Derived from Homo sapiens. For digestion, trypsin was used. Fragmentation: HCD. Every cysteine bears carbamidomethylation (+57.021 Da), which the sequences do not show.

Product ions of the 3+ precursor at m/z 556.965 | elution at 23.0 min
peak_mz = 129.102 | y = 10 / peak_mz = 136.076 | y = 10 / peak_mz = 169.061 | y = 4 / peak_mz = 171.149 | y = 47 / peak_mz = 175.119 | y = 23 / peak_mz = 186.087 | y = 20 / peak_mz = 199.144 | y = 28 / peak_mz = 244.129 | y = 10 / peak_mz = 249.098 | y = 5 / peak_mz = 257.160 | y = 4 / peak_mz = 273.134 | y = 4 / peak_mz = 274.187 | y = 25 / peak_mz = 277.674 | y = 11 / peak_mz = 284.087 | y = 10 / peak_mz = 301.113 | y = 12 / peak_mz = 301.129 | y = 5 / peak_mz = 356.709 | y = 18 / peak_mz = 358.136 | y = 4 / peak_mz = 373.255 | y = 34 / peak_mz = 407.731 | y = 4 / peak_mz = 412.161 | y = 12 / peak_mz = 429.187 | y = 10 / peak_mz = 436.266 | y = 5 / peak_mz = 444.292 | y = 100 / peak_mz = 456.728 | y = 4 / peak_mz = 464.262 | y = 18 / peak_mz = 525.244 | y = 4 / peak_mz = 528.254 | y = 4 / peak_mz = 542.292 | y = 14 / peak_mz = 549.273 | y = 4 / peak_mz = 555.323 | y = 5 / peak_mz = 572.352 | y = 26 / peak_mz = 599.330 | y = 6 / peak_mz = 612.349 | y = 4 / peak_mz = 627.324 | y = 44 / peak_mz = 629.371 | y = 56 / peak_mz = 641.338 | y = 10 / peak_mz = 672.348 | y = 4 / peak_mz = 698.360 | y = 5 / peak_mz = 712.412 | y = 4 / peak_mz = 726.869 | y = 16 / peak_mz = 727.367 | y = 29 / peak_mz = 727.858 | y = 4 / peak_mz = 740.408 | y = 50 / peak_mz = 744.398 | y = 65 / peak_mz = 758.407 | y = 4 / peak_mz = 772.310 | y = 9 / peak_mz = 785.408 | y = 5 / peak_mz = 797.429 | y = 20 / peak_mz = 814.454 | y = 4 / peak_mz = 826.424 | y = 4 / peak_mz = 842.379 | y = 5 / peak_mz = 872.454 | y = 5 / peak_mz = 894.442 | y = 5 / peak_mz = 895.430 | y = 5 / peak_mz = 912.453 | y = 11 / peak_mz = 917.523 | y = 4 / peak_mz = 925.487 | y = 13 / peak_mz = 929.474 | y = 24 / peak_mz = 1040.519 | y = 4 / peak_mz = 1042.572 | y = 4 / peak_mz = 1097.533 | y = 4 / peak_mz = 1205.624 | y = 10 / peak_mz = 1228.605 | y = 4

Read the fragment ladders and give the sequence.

Precursor (3+) at m/z 556.965: neutral mass 1667.873 Da.

y ladder as read from the C-terminus, with water plus a proton (19.018) as the base:
y1 175.119: +156.101 = R
y2 274.187: +99.068 = V
y3 373.255: +99.068 = V
y4 444.292: +71.037 = A
y5 572.352: +128.060 = Q
y6 629.371: +57.019 = G
y7 744.398: +115.027 = D
y8 872.454: +128.056 = Q
y9 929.474: +57.020 = G
y10 1042.572: +113.098 = L/I
y11 1205.624: +163.052 = Y
Intact peptide (MH+) less the final y ion: 463.26 = residues not identified by this step

b series | from N-terminus | start H+ (1.007):
b2 199.144: +198.137 = a gap consistent with V + V
b4 464.262: +265.118 = possibly H + Q (order not shown)
b5 627.324: +163.062 = Y
b6 740.408: +113.084 = L/I
b7 797.429: +57.021 = G
b8 925.487: +128.058 = Q
b9 1040.519: +115.032 = D
b10 1097.533: +57.014 = G

Reading, N- to C-terminus: <gap 198.137><gap 265.118>YLGQDGQAVVR (unresolved stretches are given as masses). Any L could be I.

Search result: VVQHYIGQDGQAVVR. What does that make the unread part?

198.137 Da is VV, whose residues add up to 198.137.
265.118 Da is QH, whose residues add up to 265.117.
The peptide's calculated mass is 1667.874 Da.

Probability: 0.99
Interpreted peaks: 444.292 [y4], 744.398 [y7], 629.371 [y6], 740.408 [b6], 171.149 [a2], 627.324 [b5], 373.255 [y3], 727.367 [y7-NH3], 199.144 [b2], 572.352 [y5], 274.187 [y2], 929.474 [y9], 175.119 [y1], 797.429 [b7], 186.087 [int GQ], 464.262 [b4], 726.869 [y13-H2O^2+], 925.487 [b8], 301.113 [int GQD], 912.453 [y9-NH3], 1205.624 [y11], 136.076 [imm(Y)], 429.187 [int QHY], 599.330 [a5], 301.129 [int HY], 555.323 [y5-NH3], 785.408 [y14^2+], 872.454 [y8], 436.266 [a4], 698.360 [b13^2+], 257.160 [y2-NH3], 1042.572 [y10], 1040.519 [b9], 528.254 [int VQHY], 612.349 [y6-NH3], 456.728 [y9-NH3^2+], 358.136 [int GQDG], 712.412 [a6], 549.273 [b10^2+], 273.134 [int HY-CO], 1097.533 [b10]